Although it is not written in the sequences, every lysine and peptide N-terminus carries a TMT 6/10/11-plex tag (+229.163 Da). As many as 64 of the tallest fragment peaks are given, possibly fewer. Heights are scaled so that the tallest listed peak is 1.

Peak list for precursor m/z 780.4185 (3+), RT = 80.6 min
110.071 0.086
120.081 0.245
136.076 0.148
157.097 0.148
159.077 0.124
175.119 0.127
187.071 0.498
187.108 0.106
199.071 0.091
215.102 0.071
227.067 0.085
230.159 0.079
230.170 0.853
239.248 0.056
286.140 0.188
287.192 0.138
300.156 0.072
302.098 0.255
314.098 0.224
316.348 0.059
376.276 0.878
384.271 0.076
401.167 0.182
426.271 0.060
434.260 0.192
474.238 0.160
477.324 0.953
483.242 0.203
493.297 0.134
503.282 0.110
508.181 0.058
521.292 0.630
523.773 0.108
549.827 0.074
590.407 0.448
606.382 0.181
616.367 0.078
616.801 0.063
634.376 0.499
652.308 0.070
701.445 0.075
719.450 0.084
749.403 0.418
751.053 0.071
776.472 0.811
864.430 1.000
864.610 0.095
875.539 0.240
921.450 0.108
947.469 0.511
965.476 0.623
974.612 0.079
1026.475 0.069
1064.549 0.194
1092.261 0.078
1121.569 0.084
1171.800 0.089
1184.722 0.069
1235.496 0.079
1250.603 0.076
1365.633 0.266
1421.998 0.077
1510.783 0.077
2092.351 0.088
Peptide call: GFSIDDTVGEDVVGELTK 99%
Formula: C97[13C]8H169N21[15N]2O36 | Monoisotopic mass: 2338.2310 Da | Mass error: +1.2 ppm | Cleavages seen: 17 of 17 | From protein: Phosphotransferase (KIW84_070475, A0A9D4VGX1) | Precursor neutral mass: 2338.234 Da
Labelled peaks: 120.081 imm. F, 157.097 internal VG, 159.077 internal GE-CO, 187.071 internal GE, 187.108 internal DV-CO, 215.102 internal DV, 230.159 y(2)-H2O^2, 230.170 intact tag, 286.140 internal VGE, 287.192 b(1), 300.156 internal GEL, 302.098 internal GED, 376.276 y(1), 401.167 internal VGED, 434.260 b(2), 477.324 y(2), 493.297 a(3), 503.282 b(3)-H2O, 521.292 b(3), 590.407 y(3), 606.382 a(4), 616.367 b(4)-H2O, 634.376 b(4), 701.445 y(4)-H2O, 719.450 y(4), 749.403 b(5), 776.472 y(5), 864.430 b(6), 875.539 y(6), 947.469 b(7)-H2O, 965.476 b(7), 974.612 y(7), 1064.549 b(8), 1121.569 b(9), 1250.603 b(10), 1365.633 b(11)

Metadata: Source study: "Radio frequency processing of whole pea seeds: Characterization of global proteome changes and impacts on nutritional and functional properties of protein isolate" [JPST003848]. Sample source (organism): Lathyrus oleraceus subsp. oleraceus. Digestion of the proteins employed trypsin. Instrument = Q Exactive; fragmentation = HCD.